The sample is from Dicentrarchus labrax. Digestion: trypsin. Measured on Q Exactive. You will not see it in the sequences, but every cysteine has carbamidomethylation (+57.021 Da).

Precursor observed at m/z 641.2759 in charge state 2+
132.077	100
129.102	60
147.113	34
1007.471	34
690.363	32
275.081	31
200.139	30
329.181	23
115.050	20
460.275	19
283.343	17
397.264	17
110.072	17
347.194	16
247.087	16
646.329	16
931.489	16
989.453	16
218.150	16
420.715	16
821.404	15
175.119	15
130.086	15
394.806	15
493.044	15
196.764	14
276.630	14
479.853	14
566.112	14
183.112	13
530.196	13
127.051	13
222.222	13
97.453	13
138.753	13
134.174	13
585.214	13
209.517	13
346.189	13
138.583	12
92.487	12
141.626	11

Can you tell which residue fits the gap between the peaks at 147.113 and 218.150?
The step is 71.037; alanine (A) has residue mass 71.037 and matches it.

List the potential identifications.
NCGEMTEIEAK
Confidence: confident

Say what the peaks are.
129.102 is y1-H2O+; 147.113 is y1+; 1007.471 is y9+; 690.363 is y6+; 275.081 is b2+; 200.139 is y2-H2O+; 329.181 is y3-H2O+; 460.275 is y4+; 347.194 is y3+; 247.087 is a2+; 989.453 is y9-H2O+; 218.150 is y2+; 821.404 is y7+; 130.086 is y1-NH3+

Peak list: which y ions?
y1, y2, y3, y4, y6, y7 and y9.